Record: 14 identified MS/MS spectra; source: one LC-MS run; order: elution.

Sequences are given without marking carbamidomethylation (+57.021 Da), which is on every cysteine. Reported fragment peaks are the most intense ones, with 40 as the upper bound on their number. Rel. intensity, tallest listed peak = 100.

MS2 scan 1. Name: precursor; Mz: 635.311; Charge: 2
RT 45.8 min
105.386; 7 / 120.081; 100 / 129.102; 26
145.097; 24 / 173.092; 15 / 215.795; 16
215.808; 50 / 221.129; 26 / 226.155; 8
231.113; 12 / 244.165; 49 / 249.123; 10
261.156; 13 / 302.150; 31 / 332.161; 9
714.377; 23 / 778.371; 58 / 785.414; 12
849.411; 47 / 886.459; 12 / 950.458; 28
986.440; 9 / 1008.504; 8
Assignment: ATFTAGTM(ox)TGAPK (confidence 90%)
Mods: oxidation on M8
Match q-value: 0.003
Protein match: Anthranilate synthase component 1 (NAMH_0901, B9L9J6)
Observed mass: 1268.607 Da
Fragment ions:
105.386; 7 ? / 120.081; 100 immonium F / 129.102; 26 y1-H2O
145.097; 24 a2 / 173.092; 15 b2 / 215.795; 16 ?
215.808; 50 ? / 221.129; 26 internal-TF-CO / 226.155; 8 y2-H2O
231.113; 12 internal-TF-H2O / 244.165; 49 y2 / 249.123; 10 internal-TF
261.156; 13 ? / 302.150; 31 b3-H2O / 332.161; 9 ?
714.377; 23 y8-CH4SO / 778.371; 58 y8 / 785.414; 12 y9-CH4SO
849.411; 47 y9 / 886.459; 12 y10-CH4SO / 950.458; 28 y10
986.440; 9 ? / 1008.504; 8 ?

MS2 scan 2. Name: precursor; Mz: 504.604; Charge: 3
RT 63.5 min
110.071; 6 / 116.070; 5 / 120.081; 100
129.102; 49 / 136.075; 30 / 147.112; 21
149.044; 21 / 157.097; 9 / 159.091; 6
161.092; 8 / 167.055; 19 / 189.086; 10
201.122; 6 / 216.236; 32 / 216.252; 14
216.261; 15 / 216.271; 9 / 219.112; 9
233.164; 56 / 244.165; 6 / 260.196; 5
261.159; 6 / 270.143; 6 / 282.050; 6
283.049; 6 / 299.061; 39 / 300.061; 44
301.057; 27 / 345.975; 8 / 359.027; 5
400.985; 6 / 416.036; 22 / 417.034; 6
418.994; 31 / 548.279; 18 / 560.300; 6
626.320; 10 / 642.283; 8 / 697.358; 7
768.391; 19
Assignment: FLGVAQQAHEGNLK (confidence 99%)
Mods: none
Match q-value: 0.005
Protein match: N-terminal methylation (NAMH_1133, B9LA71)
Observed mass: 1510.790 Da
Fragment ions:
110.071; 6 immonium H / 116.070; 5 ? / 120.081; 100 immonium F
129.102; 49 y1-H2O / 136.075; 30 ? / 147.112; 21 y1
149.044; 21 ? / 157.097; 9 ? / 159.091; 6 ?
161.092; 8 ? / 167.055; 19 ? / 189.086; 10 ?
201.122; 6 ? / 216.236; 32 ? / 216.252; 14 ?
216.261; 15 ? / 216.271; 9 ? / 219.112; 9 ?
233.164; 56 a2 / 244.165; 6 ? / 260.196; 5 y2
261.159; 6 b2 / 270.143; 6 ? / 282.050; 6 ?
283.049; 6 ? / 299.061; 39 ? / 300.061; 44 ?
301.057; 27 ? / 345.975; 8 ? / 359.027; 5 ?
400.985; 6 ? / 416.036; 22 ? / 417.034; 6 ?
418.994; 31 ? / 548.279; 18 y10++ / 560.300; 6 y5
626.320; 10 y12++ / 642.283; 8 ? / 697.358; 7 y6
768.391; 19 y7

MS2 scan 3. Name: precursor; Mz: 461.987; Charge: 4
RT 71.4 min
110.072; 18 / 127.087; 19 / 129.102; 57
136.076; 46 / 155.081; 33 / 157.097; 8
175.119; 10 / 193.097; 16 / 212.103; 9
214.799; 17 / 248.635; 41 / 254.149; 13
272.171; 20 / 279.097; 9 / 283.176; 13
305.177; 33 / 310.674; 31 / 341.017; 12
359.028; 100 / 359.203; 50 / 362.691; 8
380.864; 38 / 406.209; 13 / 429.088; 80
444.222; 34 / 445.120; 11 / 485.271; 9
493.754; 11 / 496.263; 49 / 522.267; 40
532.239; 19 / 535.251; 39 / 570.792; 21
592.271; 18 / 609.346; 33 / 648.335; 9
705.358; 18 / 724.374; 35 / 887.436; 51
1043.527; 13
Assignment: GYKGEIGPGVYDIHSPR (confidence 99%)
Mods: none
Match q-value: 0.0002
Protein match: 5-methyltetrahydropteroyltriglutamate--homocysteine methyltransferase (metE, B9L8D5)
Observed mass: 1843.919 Da
Fragment ions:
110.072; 18 immonium H / 127.087; 19 internal-GP-CO / 129.102; 57 internal-GV-CO
136.076; 46 immonium Y / 155.081; 33 internal-GP / 157.097; 8 internal-GV
175.119; 10 y1 / 193.097; 16 a2 / 212.103; 9 internal-GPG
214.799; 17 ? / 248.635; 41 y4++ / 254.149; 13 internal-PGV
272.171; 20 y2 / 279.097; 9 internal-YD / 283.176; 13 ?
305.177; 33 y5++ / 310.674; 31 ? / 341.017; 12 ?
359.028; 100 ? / 359.203; 50 y3 / 362.691; 8 y6++
380.864; 38 y10+++ / 406.209; 13 b4 / 429.088; 80 ?
444.222; 34 y7++ / 445.120; 11 ? / 485.271; 9 ?
493.754; 11 y8++ / 496.263; 49 y4 / 522.267; 40 y9++
532.239; 19 internal-PGVYD / 535.251; 39 b5 / 570.792; 21 y10++
592.271; 18 ? / 609.346; 33 y5 / 648.335; 9 b6
705.358; 18 b7 / 724.374; 35 y6 / 887.436; 51 y7
1043.527; 13 y9

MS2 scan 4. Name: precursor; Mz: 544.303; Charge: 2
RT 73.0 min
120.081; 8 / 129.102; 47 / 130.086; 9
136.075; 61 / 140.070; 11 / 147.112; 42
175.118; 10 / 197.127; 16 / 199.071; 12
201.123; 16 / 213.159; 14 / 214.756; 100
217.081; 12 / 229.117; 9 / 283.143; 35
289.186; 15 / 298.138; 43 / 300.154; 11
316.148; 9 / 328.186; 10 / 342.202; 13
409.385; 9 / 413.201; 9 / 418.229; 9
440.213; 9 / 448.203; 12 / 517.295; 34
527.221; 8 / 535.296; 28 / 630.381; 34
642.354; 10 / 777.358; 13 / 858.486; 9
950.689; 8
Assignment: QTDLLVEAAK (confidence 99%)
Mods: none
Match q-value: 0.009
Protein match: 2-dehydro-3-deoxyphosphooctonate aldolase (kdsA, B9L728)
Observed mass: 1086.591 Da
Fragment ions:
120.081; 8 ? / 129.102; 47 y1-H2O / 130.086; 9 y1-NH3
136.075; 61 ? / 140.070; 11 ? / 147.112; 42 y1
175.118; 10 ? / 197.127; 16 ? / 199.071; 12 ?
201.123; 16 y2-NH3 / 213.159; 14 ? / 214.756; 100 ?
217.081; 12 ? / 229.117; 9 ? / 283.143; 35 ?
289.186; 15 y3 / 298.138; 43 ? / 300.154; 11 internal-VEA
316.148; 9 ? / 328.186; 10 ? / 342.202; 13 internal-DLL
409.385; 9 ? / 413.201; 9 ? / 418.229; 9 y4
440.213; 9 b4-H2O / 448.203; 12 ? / 517.295; 34 y5
527.221; 8 ? / 535.296; 28 precursor-H2O++ / 630.381; 34 y6
642.354; 10 ? / 777.358; 13 ? / 858.486; 9 y8
950.689; 8 ?

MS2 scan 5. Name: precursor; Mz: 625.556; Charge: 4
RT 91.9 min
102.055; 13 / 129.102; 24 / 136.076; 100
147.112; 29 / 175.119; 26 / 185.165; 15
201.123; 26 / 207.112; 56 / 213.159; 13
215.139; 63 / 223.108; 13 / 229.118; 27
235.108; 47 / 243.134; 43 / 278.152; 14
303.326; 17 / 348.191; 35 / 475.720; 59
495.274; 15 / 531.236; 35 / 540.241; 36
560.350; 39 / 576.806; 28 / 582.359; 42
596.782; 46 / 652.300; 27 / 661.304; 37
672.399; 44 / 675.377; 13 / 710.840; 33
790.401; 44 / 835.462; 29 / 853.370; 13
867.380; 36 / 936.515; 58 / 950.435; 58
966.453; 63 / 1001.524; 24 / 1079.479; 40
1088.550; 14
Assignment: IETQHEEVLVEIECDDGTVKR (confidence 99%)
Mods: only the fixed ones
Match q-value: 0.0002
Protein match: DNA-directed RNA polymerase subunit beta' (rpoC, B9L7J7)
Observed mass: 2498.195 Da
Fragment ions:
102.055; 13 immonium E / 129.102; 24 ? / 136.076; 100 ?
147.112; 29 ? / 175.119; 26 y1 / 185.165; 15 internal-VL-CO
201.123; 26 internal-TV / 207.112; 56 ? / 213.159; 13 internal-VL
215.139; 63 a2 / 223.108; 13 ? / 229.118; 27 internal-EV
235.108; 47 ? / 243.134; 43 b2 / 278.152; 14 ?
303.326; 17 ? / 348.191; 35 ? / 475.720; 59 y8++
495.274; 15 ? / 531.236; 35 y9-H2O++ / 540.241; 36 y9++
560.350; 39 y5 / 576.806; 28 ? / 582.359; 42 ?
596.782; 46 y10++ / 652.300; 27 y11-H2O++ / 661.304; 37 y11++
672.399; 44 ? / 675.377; 13 y6 / 710.840; 33 y12++
790.401; 44 y7 / 835.462; 29 ? / 853.370; 13 ?
867.380; 36 b7 / 936.515; 58 ? / 950.435; 58 y8
966.453; 63 b8 / 1001.524; 24 ? / 1079.479; 40 y9
1088.550; 14 ?

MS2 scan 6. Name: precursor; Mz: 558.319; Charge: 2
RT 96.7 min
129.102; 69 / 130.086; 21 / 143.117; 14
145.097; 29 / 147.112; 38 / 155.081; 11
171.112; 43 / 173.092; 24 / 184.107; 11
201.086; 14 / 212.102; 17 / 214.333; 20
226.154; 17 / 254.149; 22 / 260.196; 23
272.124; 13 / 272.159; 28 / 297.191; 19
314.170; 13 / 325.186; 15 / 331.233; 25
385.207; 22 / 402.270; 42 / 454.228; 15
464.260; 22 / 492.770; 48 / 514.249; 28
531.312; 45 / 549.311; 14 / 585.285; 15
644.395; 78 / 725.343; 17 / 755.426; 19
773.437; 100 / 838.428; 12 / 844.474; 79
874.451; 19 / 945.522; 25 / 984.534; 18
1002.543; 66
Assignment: LGTAEIEAAIK (confidence 99%)
Mods: none
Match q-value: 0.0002
Protein match: Acetyl-coenzyme A synthetase (acsA, B9L9V3)
Observed mass: 1114.623 Da
Fragment ions:
129.102; 69 y1-H2O / 130.086; 21 y1-NH3 / 143.117; 14 a2
145.097; 29 internal-TA-CO / 147.112; 38 y1 / 155.081; 11 internal-TA-H2O
171.112; 43 b2 / 173.092; 24 internal-TA / 184.107; 11 ?
201.086; 14 internal-AE / 212.102; 17 ? / 214.333; 20 ?
226.154; 17 ? / 254.149; 22 b3-H2O / 260.196; 23 y2
272.124; 13 internal-EAA / 272.159; 28 b3 / 297.191; 19 ?
314.170; 13 internal-AEI / 325.186; 15 b4-H2O / 331.233; 25 y3
385.207; 22 internal-IEAA / 402.270; 42 y4 / 454.228; 15 b5-H2O
464.260; 22 y9-H2O++ / 492.770; 48 y10-H2O++ / 514.249; 28 ?
531.312; 45 y5 / 549.311; 14 precursor-H2O++ / 585.285; 15 ?
644.395; 78 y6 / 725.343; 17 ? / 755.426; 19 y7-H2O
773.437; 100 y7 / 838.428; 12 b9-H2O / 844.474; 79 y8
874.451; 19 ? / 945.522; 25 y9 / 984.534; 18 y10-H2O
1002.543; 66 y10

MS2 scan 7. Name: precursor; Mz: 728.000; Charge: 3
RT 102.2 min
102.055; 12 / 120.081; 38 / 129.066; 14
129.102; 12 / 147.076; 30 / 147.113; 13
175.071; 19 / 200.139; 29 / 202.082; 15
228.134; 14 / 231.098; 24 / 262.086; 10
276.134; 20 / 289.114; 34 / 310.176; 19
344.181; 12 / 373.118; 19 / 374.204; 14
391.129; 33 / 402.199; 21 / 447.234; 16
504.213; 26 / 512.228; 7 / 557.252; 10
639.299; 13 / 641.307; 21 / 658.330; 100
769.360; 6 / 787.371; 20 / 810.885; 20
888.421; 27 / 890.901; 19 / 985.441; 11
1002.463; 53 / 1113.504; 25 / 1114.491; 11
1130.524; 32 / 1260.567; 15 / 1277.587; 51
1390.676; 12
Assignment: SSNLCTEIFQNTEPNHYK (confidence 99%)
Mods: only the fixed ones
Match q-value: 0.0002
Protein match: Ribonucleoside-diphosphate reductase (NAMH_0403, B9L868)
Observed mass: 2180.978 Da
Fragment ions:
102.055; 12 immonium E / 120.081; 38 immonium F / 129.066; 14 ?
129.102; 12 y1-H2O / 147.076; 30 a2 / 147.113; 13 y1
175.071; 19 b2 / 200.139; 29 internal-NL-CO / 202.082; 15 internal-SN
228.134; 14 internal-NL / 231.098; 24 internal-TE / 262.086; 10 internal-CT
276.134; 20 internal-FQ / 289.114; 34 b3 / 310.176; 19 y2
344.181; 12 internal-TEI / 373.118; 19 internal-CTE-H2O / 374.204; 14 a4
391.129; 33 internal-CTE / 402.199; 21 b4 / 447.234; 16 y3
504.213; 26 internal-LCTE / 512.228; 7 internal-PNHY / 557.252; 10 y9-NH3++
639.299; 13 y10++ / 641.307; 21 y5-NH3 / 658.330; 100 y5
769.360; 6 y6-H2O / 787.371; 20 y6 / 810.885; 20 y13++
888.421; 27 y7 / 890.901; 19 y14++ / 985.441; 11 y8-NH3
1002.463; 53 y8 / 1113.504; 25 y9-NH3 / 1114.491; 11 ?
1130.524; 32 y9 / 1260.567; 15 y10-NH3 / 1277.587; 51 y10
1390.676; 12 y11

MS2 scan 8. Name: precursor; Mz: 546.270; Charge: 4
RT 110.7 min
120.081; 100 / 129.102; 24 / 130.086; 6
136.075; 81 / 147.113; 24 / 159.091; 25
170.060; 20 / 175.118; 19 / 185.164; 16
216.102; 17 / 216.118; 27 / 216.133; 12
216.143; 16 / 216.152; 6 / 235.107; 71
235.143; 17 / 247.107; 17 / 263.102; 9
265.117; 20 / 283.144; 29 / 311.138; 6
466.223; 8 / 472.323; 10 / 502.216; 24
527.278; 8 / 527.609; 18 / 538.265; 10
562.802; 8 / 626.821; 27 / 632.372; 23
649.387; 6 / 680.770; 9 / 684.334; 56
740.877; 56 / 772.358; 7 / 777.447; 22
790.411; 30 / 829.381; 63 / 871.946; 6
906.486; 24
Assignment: EYFYVIDEHERNDALIR (confidence 90%)
Mods: none
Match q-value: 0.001
Protein match: ATP-dependent RNA helicase DeaD (NAMH_1555, B9L6F6)
Observed mass: 2181.051 Da
Fragment ions:
120.081; 100 immonium F / 129.102; 24 ? / 130.086; 6 ?
136.075; 81 immonium Y / 147.113; 24 ? / 159.091; 25 ?
170.060; 20 ? / 175.118; 19 y1 / 185.164; 16 ?
216.102; 17 ? / 216.118; 27 ? / 216.133; 12 ?
216.143; 16 ? / 216.152; 6 ? / 235.107; 71 ?
235.143; 17 ? / 247.107; 17 ? / 263.102; 9 ?
265.117; 20 a2 / 283.144; 29 internal-YF-CO / 311.138; 6 internal-YF
466.223; 8 ? / 472.323; 10 y4 / 502.216; 24 ?
527.278; 8 y13+++ / 527.609; 18 ? / 538.265; 10 ?
562.802; 8 ? / 626.821; 27 y10++ / 632.372; 23 ?
649.387; 6 ? / 680.770; 9 ? / 684.334; 56 y11++
740.877; 56 y12++ / 772.358; 7 ? / 777.447; 22 ?
790.411; 30 y13++ / 829.381; 63 ? / 871.946; 6 y14++
906.486; 24 ?

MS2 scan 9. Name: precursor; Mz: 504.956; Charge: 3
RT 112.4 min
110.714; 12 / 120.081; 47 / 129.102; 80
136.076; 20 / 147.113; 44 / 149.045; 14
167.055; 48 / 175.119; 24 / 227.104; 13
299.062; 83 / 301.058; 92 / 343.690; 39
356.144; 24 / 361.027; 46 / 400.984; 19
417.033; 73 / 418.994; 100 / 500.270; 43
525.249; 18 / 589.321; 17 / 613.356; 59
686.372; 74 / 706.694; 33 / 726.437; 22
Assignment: KEELLLTPEELAK (confidence 99%)
Mods: none
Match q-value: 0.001
Protein match: Transcription termination factor Rho (rho, B9L8I1)
Observed mass: 1511.846 Da
Fragment ions:
110.714; 12 ? / 120.081; 47 ? / 129.102; 80 y1-H2O
136.076; 20 ? / 147.113; 44 y1 / 149.045; 14 ?
167.055; 48 ? / 175.119; 24 ? / 227.104; 13 ?
299.062; 83 ? / 301.058; 92 ? / 343.690; 39 y6++
356.144; 24 internal-PEE / 361.027; 46 ? / 400.984; 19 ?
417.033; 73 ? / 418.994; 100 ? / 500.270; 43 b4
525.249; 18 ? / 589.321; 17 y5 / 613.356; 59 b5
686.372; 74 y6 / 706.694; 33 ? / 726.437; 22 b6

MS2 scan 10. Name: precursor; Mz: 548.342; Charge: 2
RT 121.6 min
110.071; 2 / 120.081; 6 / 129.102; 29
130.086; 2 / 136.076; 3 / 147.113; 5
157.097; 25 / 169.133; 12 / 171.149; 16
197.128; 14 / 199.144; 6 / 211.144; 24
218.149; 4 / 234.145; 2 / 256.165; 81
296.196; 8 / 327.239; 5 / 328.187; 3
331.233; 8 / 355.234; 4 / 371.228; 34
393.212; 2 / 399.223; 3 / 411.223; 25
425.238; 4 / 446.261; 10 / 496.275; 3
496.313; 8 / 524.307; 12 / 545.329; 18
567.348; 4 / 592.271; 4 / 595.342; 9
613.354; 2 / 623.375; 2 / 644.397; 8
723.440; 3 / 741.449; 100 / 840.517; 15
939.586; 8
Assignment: GVVVPVVDLAK (confidence 99%)
Mods: none
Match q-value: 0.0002
Protein match: Chemotaxis protein ec 2.7.3 (NAMH_0361, B9L826)
Observed mass: 1094.669 Da
Fragment ions:
110.071; 2 ? / 120.081; 6 ? / 129.102; 29 a2
130.086; 2 y1-NH3 / 136.076; 3 ? / 147.113; 5 y1
157.097; 25 b2 / 169.133; 12 internal-VP-CO / 171.149; 16 internal-VV-CO
197.128; 14 internal-VP / 199.144; 6 internal-VV / 211.144; 24 ?
218.149; 4 y2 / 234.145; 2 ? / 256.165; 81 b3
296.196; 8 internal-VVP / 327.239; 5 a4 / 328.187; 3 internal-VDL
331.233; 8 y3 / 355.234; 4 b4 / 371.228; 34 y7++
393.212; 2 ? / 399.223; 3 internal-VDLA / 411.223; 25 internal-PVVD
425.238; 4 ? / 446.261; 10 y4 / 496.275; 3 ?
496.313; 8 ? / 524.307; 12 internal-PVVDL / 545.329; 18 y5
567.348; 4 ? / 592.271; 4 ? / 595.342; 9 internal-PVVDLA
613.354; 2 ? / 623.375; 2 ? / 644.397; 8 y6
723.440; 3 y7-H2O / 741.449; 100 y7 / 840.517; 15 y8
939.586; 8 y9

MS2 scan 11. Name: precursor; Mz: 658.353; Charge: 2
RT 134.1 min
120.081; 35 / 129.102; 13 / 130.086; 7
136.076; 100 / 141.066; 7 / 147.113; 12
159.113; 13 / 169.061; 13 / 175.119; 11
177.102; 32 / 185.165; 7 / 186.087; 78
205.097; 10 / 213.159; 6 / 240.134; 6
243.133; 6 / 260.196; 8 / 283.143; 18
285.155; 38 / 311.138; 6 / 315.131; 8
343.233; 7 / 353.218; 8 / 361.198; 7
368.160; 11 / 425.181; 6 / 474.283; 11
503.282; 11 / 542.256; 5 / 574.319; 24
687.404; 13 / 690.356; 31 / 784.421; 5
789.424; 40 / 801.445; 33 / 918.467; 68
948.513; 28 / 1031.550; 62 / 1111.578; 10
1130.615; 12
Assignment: ANVLEVSELWR (confidence 99%)
Mods: none
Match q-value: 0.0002
Protein match: 3-isopropylmalate dehydrogenase (leuB, B9L5K3)
Observed mass: 1314.691 Da
Fragment ions:
120.081; 35 ? / 129.102; 13 ? / 130.086; 7 ?
136.076; 100 ? / 141.066; 7 ? / 147.113; 12 ?
159.113; 13 ? / 169.061; 13 b2-NH3 / 175.119; 11 y1
177.102; 32 ? / 185.165; 7 internal-VL-CO / 186.087; 78 b2
205.097; 10 ? / 213.159; 6 internal-VL / 240.134; 6 ?
243.133; 6 internal-LE / 260.196; 8 ? / 283.143; 18 ?
285.155; 38 b3 / 311.138; 6 ? / 315.131; 8 ?
343.233; 7 ? / 353.218; 8 ? / 361.198; 7 y2
368.160; 11 ? / 425.181; 6 ? / 474.283; 11 y3
503.282; 11 ? / 542.256; 5 ? / 574.319; 24 ?
687.404; 13 ? / 690.356; 31 y5 / 784.421; 5 ?
789.424; 40 y6 / 801.445; 33 ? / 918.467; 68 y7
948.513; 28 ? / 1031.550; 62 y8 / 1111.578; 10 ?
1130.615; 12 y9
Another precursor seems to contribute: GFYFNLANEIK (2+), giving y1 (147.113), b2 (205.097), y2 (260.196), b3 (368.160), y4 (503.282), y5 (574.319), y6 (687.404), y7 (801.445), y8 (948.513), y9 (1111.578)

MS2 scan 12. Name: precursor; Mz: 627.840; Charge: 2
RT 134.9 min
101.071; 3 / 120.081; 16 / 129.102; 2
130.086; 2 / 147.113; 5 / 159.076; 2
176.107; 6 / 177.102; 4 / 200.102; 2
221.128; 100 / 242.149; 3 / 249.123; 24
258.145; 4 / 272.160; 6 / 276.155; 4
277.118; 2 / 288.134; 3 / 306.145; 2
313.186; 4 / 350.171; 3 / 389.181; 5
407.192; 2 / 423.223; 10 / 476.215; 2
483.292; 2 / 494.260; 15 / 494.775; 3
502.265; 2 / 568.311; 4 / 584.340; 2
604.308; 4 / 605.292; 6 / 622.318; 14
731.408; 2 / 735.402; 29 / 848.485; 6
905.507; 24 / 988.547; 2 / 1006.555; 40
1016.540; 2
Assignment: TFTGIIQAFEK (confidence 99%)
Mods: none
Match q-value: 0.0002
Observed mass: 1253.665 Da
Fragment ions:
101.071; 3 immonium Q / 120.081; 16 immonium F / 129.102; 2 y1-H2O
130.086; 2 y1-NH3 / 147.113; 5 y1 / 159.076; 2 internal-TG
176.107; 6 ? / 177.102; 4 ? / 200.102; 2 internal-QA
221.128; 100 a2 / 242.149; 3 internal-IQ / 249.123; 24 b2
258.145; 4 y2-H2O / 272.160; 6 internal-TGI / 276.155; 4 y2
277.118; 2 internal-FE / 288.134; 3 internal-FTG-H2O / 306.145; 2 internal-FTG
313.186; 4 internal-IQA / 350.171; 3 b3 / 389.181; 5 b4-H2O
407.192; 2 b4 / 423.223; 10 y3 / 476.215; 2 internal-QAFE
483.292; 2 ? / 494.260; 15 y4 / 494.775; 3 y9-H2O++
502.265; 2 b5-H2O / 568.311; 4 y10-H2O++ / 584.340; 2 ?
604.308; 4 y5-H2O / 605.292; 6 y5-NH3 / 622.318; 14 y5
731.408; 2 ? / 735.402; 29 y6 / 848.485; 6 y7
905.507; 24 y8 / 988.547; 2 y9-H2O / 1006.555; 40 y9
1016.540; 2 ?

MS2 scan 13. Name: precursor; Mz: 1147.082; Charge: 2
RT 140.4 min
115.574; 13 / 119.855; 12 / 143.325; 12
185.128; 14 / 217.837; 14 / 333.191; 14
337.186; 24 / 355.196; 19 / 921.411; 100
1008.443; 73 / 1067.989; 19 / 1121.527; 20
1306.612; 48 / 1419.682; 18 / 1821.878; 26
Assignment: AISTVGPTFINALSPCTTEWK (confidence 90%)
Mods: only the fixed ones
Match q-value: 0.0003
Protein match: PorB subunit of pyruvate:flavodoxin oxidoreductase (NAMH_0243, B9L7Q9)
Observed mass: 2292.149 Da
Fragment ions:
115.574; 13 ? / 119.855; 12 ? / 143.325; 12 ?
185.128; 14 b2 / 217.837; 14 ? / 333.191; 14 y2
337.186; 24 ? / 355.196; 19 b4-H2O / 921.411; 100 y7
1008.443; 73 y8 / 1067.989; 19 ? / 1121.527; 20 y9
1306.612; 48 y11 / 1419.682; 18 y12 / 1821.878; 26 y16

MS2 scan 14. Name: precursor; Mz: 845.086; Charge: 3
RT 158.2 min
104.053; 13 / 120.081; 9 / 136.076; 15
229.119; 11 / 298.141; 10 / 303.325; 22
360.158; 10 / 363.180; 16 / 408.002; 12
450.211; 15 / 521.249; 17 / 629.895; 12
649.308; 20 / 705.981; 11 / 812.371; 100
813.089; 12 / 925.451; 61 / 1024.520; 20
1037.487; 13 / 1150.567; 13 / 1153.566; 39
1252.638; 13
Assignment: VATATSSQGYALMVEVLYQASGMR (confidence 90%)
Mods: none
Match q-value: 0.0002
Protein match: Pyruvate synthase subunit PorA (NAMH_0242, B9L7Q8)
Observed mass: 2532.236 Da
Fragment ions:
104.053; 13 immonium M / 120.081; 9 ? / 136.076; 15 immonium Y
229.119; 11 internal-VE / 298.141; 10 ? / 303.325; 22 ?
360.158; 10 internal-MVE / 363.180; 16 y3 / 408.002; 12 ?
450.211; 15 y4 / 521.249; 17 y5 / 629.895; 12 ?
649.308; 20 y6 / 705.981; 11 ? / 812.371; 100 y7
813.089; 12 ? / 925.451; 61 y8 / 1024.520; 20 y9
1037.487; 13 b11 / 1150.567; 13 b12 / 1153.566; 39 y10
1252.638; 13 y11

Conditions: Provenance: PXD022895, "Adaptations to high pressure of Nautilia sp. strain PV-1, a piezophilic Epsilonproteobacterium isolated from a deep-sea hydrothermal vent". The biological material was derived from Nautilia sp. PV-1. The study examines how hydrostatic pressure affects protein expression in a piezophilic, thermophilic, chemolithoautotrophic deep-sea vent bacterium. Cells were grown in a high-pressure continuous culture at high pressure (20 MPa) and low pressure, and in low-pressure batch culture, and compared by label-free spectral-counting proteomics with two biological and two technical replicates. Cleaved with trypsin. What were the spectra measured on? Q Exactive HF.